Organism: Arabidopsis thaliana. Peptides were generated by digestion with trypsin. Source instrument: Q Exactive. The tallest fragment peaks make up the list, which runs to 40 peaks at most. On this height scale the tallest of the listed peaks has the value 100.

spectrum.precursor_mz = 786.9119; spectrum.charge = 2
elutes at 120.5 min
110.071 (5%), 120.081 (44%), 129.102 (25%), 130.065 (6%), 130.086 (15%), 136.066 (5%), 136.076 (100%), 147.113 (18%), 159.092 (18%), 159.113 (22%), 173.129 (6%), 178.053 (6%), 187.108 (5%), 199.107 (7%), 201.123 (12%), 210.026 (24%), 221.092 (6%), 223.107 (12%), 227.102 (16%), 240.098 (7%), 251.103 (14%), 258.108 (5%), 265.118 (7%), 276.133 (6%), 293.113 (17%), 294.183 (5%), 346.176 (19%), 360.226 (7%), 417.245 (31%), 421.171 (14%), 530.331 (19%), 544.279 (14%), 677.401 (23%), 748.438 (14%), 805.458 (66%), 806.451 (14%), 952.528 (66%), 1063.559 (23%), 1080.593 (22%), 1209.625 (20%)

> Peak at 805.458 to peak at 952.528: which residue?
The distance between the peaks is 147.070, which fits the residue mass of phenylalanine (F), 147.068.

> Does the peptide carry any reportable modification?
No modifications to list.

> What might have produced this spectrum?
LSYEQFGAFLGNVK, 90%

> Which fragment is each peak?
y1 147.113, y3 360.226, y4 417.245, y5 530.331, y6 677.401, y7 748.438, y8 805.458, y9 952.528, y10 1080.593, y11 1209.625, b2 201.123, y1-18 129.102, y1-17 130.086, y10-17 1063.559, b3-18 346.176, a2 173.129, int SY-28 223.107, int EQ-18 240.098, int SY 251.103, int EQ 258.108, int YE-28 265.118, int QF 276.133, int YE 293.113, int YEQ 421.171, imm(F) 120.081, imm(Y) 136.076

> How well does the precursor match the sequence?
Since the calculated m/z is 786.9065, the error works out to +6.9 ppm.

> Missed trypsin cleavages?
Zero missed sites.

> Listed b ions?
b2.